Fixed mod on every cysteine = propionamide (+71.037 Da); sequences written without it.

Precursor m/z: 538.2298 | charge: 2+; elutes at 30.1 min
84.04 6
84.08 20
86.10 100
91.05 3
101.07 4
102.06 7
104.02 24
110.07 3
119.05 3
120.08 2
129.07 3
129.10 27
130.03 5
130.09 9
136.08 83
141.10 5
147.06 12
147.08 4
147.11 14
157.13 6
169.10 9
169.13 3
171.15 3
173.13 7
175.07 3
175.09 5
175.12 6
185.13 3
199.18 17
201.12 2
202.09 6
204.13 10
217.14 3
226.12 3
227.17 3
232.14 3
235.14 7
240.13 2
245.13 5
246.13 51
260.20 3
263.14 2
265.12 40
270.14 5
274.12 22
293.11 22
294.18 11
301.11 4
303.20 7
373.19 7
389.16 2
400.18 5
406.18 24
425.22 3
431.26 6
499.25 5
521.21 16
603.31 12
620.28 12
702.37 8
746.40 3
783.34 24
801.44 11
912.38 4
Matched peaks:
136.08 imm Y
175.12 y1
232.14 y2
265.12 a2
293.11 b2
389.16 y3-NH3
406.18 y3
521.21 y4
620.28 y5
783.34 y6
912.38 y7
Match: YQ(deam)YVDCGR
Probability: 99%
Molecular formula: C46H66N12O16S; Calculated mass: 1074.4440 Da; Precursor mass error: +0.9 ppm; Share of listed intensity explained: 32%; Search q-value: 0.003; Protein: Transmembrane protein 106B (TMEM106B, Q9NUM4); Location: 248-255; Order not fixed by the main ion series: none

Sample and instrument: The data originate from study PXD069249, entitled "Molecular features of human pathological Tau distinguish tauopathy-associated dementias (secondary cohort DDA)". Species sampled: Homo sapiens. Recorded for this sample: material: brain tissue, Brodmann area 39; extract: sarkosyl-insoluble fraction; clinical group: corticobasal degeneration. Protease for the digest: trypsin. Setup: Q Exactive HF, HCD.